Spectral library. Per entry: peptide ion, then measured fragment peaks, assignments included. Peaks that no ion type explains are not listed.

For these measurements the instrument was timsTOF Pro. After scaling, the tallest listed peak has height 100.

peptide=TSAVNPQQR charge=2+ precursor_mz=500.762
{242.114, 12} = b3-H2O
{260.123, 8} = b3
{285.156, 4} = AVN internal
{286.148, 4} = y2-NH3
{303.176, 6} = y2
{331.195, 3} = a4
{340.161, 4} = NPQ internal
{341.178, 7} = b4-H2O
{354.173, 4} = PQQ internal
{359.189, 5} = b4
{414.206, 2} = y3-NH3
{431.233, 6} = y3
{441.239, 2} = y8-H2O(2+)
{450.241, 2} = y8(2+)
{492.244, 4} = precursor-NH3(2+)
{511.260, 9} = y4-NH3
{528.288, 100} = y4
{625.303, 6} = y5-NH3
{642.332, 99} = y5
{741.402, 30} = y6
{795.409, 2} = y7-NH3
{812.433, 30} = y7
{899.456, 2} = y8
Chance of being right: 99%